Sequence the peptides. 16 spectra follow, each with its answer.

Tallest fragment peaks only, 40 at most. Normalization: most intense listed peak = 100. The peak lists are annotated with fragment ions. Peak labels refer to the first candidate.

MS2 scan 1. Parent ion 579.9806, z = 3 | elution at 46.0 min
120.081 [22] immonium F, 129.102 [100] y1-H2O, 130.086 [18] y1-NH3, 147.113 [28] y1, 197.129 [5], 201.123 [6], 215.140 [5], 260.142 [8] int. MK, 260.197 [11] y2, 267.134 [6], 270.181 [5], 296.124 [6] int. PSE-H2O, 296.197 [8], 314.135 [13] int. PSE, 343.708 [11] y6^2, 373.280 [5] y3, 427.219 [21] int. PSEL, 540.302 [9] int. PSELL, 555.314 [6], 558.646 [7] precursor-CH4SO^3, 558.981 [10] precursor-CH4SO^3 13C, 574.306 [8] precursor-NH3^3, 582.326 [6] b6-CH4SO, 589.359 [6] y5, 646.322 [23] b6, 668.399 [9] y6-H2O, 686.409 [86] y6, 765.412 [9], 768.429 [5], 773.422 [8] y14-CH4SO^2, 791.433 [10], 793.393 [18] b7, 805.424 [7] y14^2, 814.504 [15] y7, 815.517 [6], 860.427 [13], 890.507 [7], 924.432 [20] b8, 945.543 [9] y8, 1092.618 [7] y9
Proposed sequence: KAM[+15.9949]EGIFMKPSELLK
Match probability: 99%
Competing matches: -
PTMs: oxidation on M3 | Formula: C78H132N18O22S2 | Precursor error: -0.3 ppm | Bonds covered: 9 of 14 | Organism: Homo sapiens | Neutral mass: 1736.920 Da

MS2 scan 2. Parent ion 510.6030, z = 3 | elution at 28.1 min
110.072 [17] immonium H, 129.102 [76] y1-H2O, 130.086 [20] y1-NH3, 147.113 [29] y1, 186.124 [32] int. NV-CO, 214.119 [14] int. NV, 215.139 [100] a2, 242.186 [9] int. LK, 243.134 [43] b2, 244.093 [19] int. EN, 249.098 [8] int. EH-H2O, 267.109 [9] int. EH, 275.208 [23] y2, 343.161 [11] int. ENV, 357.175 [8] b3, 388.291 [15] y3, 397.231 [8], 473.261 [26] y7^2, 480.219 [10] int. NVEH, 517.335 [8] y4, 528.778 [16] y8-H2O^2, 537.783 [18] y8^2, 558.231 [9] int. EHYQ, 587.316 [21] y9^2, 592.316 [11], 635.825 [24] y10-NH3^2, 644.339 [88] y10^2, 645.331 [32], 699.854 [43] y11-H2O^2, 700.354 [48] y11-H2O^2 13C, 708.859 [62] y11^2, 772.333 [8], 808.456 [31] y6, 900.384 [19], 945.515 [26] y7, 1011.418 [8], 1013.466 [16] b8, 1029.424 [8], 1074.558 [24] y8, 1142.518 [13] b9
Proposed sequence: LENVEHYQELKK
Match probability: 99%
Competing matches: -
PTMs: none | Formula: C68H108N18O22 | Precursor error: -0.9 ppm | Bonds covered: 10 of 11 | Organism: Homo sapiens | Neutral mass: 1528.787 Da

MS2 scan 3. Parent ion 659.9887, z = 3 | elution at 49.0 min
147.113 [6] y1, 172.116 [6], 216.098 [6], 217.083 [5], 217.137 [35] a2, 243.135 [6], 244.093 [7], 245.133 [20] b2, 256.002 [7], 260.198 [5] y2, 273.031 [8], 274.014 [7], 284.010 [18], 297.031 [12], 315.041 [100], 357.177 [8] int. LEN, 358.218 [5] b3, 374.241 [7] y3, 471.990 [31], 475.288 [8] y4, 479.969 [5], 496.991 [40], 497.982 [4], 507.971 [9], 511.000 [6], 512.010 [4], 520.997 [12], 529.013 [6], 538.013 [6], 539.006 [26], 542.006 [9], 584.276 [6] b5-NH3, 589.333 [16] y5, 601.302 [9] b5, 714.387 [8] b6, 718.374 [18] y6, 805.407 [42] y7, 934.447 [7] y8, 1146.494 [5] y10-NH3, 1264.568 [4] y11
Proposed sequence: MLLENLTDNESENTNLK
Match probability: 99%
Competing matches: -
PTMs: none | Formula: C81H136N22O33S | Precursor error: +4.1 ppm | Bonds covered: 12 of 16 | Organism: Homo sapiens | Neutral mass: 1976.944 Da

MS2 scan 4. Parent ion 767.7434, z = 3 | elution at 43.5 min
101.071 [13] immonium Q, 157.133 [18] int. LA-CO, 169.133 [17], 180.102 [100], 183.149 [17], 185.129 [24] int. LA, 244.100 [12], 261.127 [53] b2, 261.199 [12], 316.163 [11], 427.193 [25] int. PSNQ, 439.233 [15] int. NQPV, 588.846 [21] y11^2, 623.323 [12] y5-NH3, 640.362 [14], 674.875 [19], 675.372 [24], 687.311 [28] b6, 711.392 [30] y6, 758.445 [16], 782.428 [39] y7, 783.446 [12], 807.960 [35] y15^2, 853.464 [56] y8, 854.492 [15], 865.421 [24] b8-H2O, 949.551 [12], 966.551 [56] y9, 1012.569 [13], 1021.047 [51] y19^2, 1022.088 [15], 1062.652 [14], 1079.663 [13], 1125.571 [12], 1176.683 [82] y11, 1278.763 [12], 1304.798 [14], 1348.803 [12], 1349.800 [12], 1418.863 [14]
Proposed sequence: LM[+15.9949]PSNQPVNQPILAAAQSLHR
Match probability: 90%
Competing matches: -
PTMs: oxidation on M2 | Formula: C99H165N31O30S | Precursor error: +1.1 ppm | Bonds covered: 7 of 20 | Organism: Homo sapiens | Neutral mass: 2300.208 Da

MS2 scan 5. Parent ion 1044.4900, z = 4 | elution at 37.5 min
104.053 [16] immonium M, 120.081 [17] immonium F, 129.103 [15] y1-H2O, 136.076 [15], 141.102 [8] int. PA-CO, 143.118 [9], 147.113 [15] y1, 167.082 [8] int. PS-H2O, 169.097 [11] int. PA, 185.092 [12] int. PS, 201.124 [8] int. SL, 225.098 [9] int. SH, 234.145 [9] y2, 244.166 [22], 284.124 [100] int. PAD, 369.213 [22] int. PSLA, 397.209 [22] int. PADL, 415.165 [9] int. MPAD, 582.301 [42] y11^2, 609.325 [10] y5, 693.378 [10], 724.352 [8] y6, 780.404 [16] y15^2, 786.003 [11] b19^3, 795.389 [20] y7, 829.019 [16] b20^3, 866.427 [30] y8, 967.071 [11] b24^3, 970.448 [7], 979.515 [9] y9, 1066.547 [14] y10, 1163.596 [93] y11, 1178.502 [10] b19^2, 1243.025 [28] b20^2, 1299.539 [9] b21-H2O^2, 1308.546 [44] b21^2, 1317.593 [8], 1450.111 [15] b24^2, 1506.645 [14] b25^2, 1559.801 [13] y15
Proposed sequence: [+43.0058]-C[+57.0215]C[+57.0215]EKPLLEKSHC[+57.0215]IAEVENDEMPADLPSLAADFVESK
Match probability: 90%
Competing matches: -
PTMs: carbamylation on the N-terminus, carbamidomethylation on C1, carbamidomethylation on C2 and carbamidomethylation on C12 | Formula: C176H280N46O63S4 | Precursor error: +7.3 ppm | Bonds covered: 13 of 35 | Organism: Homo sapiens | Neutral mass: 4173.931 Da

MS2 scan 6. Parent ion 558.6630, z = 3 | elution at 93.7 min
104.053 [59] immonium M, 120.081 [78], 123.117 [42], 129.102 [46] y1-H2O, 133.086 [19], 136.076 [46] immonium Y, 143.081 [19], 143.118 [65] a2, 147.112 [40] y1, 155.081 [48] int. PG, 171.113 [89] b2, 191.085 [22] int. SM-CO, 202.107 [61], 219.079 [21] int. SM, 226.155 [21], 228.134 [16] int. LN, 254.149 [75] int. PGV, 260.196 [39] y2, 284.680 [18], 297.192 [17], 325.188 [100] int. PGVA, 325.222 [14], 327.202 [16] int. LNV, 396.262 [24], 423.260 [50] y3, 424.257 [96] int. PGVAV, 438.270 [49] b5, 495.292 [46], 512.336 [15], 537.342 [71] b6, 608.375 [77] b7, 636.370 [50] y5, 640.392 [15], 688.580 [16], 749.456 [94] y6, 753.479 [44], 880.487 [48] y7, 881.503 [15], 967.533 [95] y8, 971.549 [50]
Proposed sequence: VALPGVAVSMLNVYLK
Match probability: 99%
Competing matches: -
PTMs: none | Formula: C78H132N18O20S | Precursor error: +5.1 ppm | Bonds covered: 11 of 15 | Organism: Homo sapiens | Neutral mass: 1672.967 Da

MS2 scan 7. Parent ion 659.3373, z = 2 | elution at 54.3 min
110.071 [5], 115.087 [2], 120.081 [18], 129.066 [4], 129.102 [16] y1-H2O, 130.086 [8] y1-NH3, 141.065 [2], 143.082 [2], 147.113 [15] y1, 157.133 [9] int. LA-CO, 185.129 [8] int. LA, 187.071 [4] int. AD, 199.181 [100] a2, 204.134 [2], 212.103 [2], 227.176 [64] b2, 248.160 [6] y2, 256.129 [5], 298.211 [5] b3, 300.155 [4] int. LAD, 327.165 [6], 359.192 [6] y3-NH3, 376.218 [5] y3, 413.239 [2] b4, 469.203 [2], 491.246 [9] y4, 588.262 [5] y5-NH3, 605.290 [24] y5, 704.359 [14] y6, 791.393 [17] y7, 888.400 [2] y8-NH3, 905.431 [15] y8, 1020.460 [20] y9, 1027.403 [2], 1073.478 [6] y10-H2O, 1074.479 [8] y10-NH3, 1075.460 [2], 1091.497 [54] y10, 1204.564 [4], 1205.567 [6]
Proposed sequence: ILADNSVNDQTK
Match probability: 99%
Competing matches: -
PTMs: none | Formula: C54H92N16O22 | Precursor error: +2.2 ppm | Bonds covered: 10 of 11 | Organism: Homo sapiens | Neutral mass: 1316.660 Da

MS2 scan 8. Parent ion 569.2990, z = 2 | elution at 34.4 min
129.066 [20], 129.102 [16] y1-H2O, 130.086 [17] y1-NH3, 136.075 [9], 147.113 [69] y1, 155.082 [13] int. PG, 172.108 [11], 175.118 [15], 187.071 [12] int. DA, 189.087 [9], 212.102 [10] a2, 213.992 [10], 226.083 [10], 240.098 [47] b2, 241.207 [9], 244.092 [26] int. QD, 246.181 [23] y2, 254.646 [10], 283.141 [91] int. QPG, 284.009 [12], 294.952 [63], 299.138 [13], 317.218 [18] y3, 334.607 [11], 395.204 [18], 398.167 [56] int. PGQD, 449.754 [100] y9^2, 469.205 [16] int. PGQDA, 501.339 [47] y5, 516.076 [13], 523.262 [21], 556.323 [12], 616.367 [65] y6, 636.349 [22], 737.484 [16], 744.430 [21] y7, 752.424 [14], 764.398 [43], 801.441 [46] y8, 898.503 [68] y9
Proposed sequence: [-17.0265]-QQPGQDALAVK
Match probability: 99%
Competing matches: -
PTMs: cyclisation to pyroglutamate on the N-terminus | Formula: C49H80N14O17 | Precursor error: +0.8 ppm | Bonds covered: 8 of 10 | Organism: Homo sapiens | Neutral mass: 1136.583 Da

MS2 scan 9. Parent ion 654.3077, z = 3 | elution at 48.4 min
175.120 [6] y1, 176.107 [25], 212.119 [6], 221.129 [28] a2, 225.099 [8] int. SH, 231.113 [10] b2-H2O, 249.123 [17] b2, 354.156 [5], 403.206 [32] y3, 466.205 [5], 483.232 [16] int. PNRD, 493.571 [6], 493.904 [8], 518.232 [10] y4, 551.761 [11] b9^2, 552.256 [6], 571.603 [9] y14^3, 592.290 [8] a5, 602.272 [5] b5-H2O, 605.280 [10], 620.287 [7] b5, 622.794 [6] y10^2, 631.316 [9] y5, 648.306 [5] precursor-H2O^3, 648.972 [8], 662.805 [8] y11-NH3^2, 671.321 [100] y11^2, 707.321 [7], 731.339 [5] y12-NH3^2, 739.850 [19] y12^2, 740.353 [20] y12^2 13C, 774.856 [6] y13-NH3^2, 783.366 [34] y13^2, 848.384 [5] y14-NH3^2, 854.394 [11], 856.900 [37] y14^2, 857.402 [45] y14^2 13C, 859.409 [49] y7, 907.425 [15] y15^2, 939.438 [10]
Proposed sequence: FTFSHPNRDPMIDNNR
Match probability: 99%
Competing matches: -
PTMs: none | Formula: C84H125N27O26S | Precursor error: +0.1 ppm | Bonds covered: 11 of 15 | Organism: Homo sapiens | Neutral mass: 1959.901 Da

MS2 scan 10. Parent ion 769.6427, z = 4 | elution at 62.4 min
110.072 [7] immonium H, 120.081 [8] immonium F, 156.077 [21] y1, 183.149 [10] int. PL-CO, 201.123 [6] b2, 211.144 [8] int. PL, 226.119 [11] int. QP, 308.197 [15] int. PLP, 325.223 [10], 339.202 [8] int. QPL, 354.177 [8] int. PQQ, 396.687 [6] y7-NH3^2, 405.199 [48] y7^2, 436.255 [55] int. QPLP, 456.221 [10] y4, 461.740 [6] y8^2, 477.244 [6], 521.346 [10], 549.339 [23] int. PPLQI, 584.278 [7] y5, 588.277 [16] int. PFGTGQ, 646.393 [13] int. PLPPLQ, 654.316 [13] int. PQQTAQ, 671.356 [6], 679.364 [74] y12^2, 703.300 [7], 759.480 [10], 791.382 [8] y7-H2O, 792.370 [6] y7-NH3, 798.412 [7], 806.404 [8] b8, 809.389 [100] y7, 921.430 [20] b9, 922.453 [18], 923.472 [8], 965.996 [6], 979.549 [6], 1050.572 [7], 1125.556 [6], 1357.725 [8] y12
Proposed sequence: LSSSFGNLDPFGTGQPLPPLQIPQQTAQH
Match probability: 90%
Competing matches: -
PTMs: none | Formula: C138H211N37O43 | Precursor error: -1.4 ppm | Bonds covered: 9 of 28 | Organism: Homo sapiens | Neutral mass: 3074.542 Da

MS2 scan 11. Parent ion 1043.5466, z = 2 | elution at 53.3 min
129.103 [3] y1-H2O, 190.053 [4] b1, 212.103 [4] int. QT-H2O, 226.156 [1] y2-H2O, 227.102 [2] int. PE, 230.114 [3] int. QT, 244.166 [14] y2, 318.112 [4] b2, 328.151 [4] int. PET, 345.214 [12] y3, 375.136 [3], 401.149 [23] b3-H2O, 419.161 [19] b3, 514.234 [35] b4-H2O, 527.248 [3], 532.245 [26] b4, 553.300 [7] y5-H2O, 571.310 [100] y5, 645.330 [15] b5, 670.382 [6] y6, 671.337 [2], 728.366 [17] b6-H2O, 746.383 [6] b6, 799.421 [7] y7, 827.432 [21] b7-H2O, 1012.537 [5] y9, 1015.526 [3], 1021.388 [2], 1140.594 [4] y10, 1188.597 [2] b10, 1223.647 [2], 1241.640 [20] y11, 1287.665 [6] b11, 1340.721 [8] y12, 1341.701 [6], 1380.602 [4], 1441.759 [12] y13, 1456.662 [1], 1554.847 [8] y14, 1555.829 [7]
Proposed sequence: [+42.0106]-M[+15.9949]QTLLTVTQNVEVPETPK
Match probability: 99%
Competing matches: -
PTMs: acetylation on the N-terminus and oxidation on M1 | Formula: C90H152N22O32S | Precursor error: +5.9 ppm | Bonds covered: 15 of 17 | Organism: Homo sapiens | Neutral mass: 2085.079 Da

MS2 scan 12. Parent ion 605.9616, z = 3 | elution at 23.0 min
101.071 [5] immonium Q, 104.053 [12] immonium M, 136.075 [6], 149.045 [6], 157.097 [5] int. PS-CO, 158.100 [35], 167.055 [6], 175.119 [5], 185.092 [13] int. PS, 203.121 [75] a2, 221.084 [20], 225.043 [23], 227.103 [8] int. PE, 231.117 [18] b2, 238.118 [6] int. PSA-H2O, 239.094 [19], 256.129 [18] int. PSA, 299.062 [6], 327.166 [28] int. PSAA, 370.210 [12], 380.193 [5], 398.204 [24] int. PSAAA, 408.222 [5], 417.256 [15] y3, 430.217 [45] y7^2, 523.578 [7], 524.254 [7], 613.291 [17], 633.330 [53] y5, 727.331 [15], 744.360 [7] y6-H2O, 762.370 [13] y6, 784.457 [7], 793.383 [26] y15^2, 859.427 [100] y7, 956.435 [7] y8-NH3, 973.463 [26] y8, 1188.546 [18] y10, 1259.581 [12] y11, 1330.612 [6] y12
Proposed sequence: MVPSAAASQNPESEKRN
Match probability: 99%
Competing matches: -
PTMs: none | Formula: C73H122N24O28S | Precursor error: +2.7 ppm | Bonds covered: 9 of 16 | Organism: Homo sapiens | Neutral mass: 1814.863 Da

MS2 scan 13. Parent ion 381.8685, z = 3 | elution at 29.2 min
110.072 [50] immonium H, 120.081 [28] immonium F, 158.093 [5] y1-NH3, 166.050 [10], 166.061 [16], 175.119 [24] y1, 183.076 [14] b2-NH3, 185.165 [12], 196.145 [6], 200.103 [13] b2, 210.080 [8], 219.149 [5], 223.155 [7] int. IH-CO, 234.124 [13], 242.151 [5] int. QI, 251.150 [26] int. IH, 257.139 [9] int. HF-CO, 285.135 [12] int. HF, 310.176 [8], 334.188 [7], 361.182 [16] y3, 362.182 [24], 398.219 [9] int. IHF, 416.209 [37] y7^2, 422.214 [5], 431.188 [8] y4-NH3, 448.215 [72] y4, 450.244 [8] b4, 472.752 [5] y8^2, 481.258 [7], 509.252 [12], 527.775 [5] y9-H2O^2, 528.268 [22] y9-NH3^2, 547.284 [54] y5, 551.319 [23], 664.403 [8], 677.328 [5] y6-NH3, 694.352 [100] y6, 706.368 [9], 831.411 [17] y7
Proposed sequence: AQIHFVSGER
Match probability: 99%
Competing matches: -
PTMs: none | Formula: C50H78N16O15 | Precursor error: +0.4 ppm | Bonds covered: 7 of 9 | Organism: Homo sapiens | Neutral mass: 1142.584 Da

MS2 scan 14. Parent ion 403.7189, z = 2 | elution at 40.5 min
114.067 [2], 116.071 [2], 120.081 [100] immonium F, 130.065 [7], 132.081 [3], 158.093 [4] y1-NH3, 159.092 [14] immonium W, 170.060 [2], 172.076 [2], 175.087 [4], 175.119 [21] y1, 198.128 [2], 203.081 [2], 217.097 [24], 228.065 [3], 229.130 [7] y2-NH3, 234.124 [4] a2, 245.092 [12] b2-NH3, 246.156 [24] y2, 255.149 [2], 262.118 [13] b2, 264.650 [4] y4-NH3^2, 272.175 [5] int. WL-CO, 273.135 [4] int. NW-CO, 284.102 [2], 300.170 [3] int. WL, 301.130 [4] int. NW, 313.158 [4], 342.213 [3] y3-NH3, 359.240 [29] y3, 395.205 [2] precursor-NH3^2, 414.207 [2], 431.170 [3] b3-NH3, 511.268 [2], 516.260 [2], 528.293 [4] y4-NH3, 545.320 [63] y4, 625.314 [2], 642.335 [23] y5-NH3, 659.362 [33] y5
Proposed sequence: FNWLAR
Match probability: 99%
Competing matches: -
PTMs: none | Formula: C39H55N11O8 | Precursor error: -0.3 ppm | Bonds covered: 5 of 5 | Organism: Homo sapiens | Neutral mass: 805.423 Da

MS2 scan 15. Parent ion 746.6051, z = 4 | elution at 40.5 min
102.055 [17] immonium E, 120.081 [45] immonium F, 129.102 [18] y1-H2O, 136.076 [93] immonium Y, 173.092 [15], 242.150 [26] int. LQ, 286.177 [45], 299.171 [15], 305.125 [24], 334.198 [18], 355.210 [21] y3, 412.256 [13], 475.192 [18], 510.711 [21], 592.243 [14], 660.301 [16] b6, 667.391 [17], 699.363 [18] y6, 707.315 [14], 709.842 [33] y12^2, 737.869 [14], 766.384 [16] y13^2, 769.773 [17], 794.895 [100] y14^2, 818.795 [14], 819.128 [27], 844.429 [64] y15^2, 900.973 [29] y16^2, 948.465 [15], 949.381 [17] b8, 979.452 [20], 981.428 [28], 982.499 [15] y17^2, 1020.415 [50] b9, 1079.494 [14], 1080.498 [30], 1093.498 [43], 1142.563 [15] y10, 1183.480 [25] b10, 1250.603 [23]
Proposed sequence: M[+15.9949]ALQEAC[+57.0215]EAYLVGLFEDTNLC[+57.0215]AIHAK
Match probability: 90%
Competing matches: -
PTMs: oxidation on M1, carbamidomethylation on C7 and carbamidomethylation on C21 | Formula: C129H203N33O42S3 | Precursor error: -0.4 ppm | Bonds covered: 11 of 25 | Organism: Homo sapiens | Neutral mass: 2982.391 Da

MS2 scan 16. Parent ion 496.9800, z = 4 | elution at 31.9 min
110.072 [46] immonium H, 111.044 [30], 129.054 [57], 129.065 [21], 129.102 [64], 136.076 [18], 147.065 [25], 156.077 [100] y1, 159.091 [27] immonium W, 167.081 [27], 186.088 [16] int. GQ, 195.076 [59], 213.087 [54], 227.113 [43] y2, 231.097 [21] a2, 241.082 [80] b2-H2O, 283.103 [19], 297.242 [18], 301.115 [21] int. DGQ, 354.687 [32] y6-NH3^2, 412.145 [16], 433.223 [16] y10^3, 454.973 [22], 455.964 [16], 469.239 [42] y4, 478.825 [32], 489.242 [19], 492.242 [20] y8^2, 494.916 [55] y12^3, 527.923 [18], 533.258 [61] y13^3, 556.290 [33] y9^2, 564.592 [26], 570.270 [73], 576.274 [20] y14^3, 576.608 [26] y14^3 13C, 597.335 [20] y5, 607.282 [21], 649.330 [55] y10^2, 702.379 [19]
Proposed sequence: EEEDGQWKEEQKLEAH
Match probability: 90%
Competing matches: -
PTMs: none | Formula: C84H125N23O33 | Precursor error: +5.0 ppm | Bonds covered: 10 of 15 | Organism: Homo sapiens | Neutral mass: 1983.891 Da

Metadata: Biological source: Homo sapiens. Precursors were fragmented using HCD.